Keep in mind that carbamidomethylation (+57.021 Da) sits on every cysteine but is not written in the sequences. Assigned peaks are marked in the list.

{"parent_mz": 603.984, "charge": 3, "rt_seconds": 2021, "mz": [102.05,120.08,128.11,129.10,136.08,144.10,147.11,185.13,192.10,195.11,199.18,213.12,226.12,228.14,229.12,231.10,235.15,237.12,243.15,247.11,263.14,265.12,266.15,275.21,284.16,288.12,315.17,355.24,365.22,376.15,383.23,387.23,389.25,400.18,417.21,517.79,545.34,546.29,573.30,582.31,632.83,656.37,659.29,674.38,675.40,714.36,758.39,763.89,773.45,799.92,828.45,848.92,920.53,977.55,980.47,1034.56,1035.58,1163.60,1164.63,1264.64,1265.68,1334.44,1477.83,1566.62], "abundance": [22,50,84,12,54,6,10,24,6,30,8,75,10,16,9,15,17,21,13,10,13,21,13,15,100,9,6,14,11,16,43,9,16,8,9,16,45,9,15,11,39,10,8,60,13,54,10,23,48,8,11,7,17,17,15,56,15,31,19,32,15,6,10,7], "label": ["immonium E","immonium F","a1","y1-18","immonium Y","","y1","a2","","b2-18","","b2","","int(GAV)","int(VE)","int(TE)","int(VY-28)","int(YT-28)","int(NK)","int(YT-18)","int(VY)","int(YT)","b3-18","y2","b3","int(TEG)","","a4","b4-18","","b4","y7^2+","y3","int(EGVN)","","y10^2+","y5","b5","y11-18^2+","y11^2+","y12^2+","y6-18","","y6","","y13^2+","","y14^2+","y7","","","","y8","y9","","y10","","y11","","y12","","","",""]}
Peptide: (+42.01)-LGAVYTEGGFVEGVNKK - secure
Modifications: acetylation on the N-terminus | Formula: C82H128N20O26 | Species: Homo sapiens | Observed mass: 1808.930 Da

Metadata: The sample derives from Homo sapiens. The peptides come from proteins digested with trypsin. Frag. method: HCD.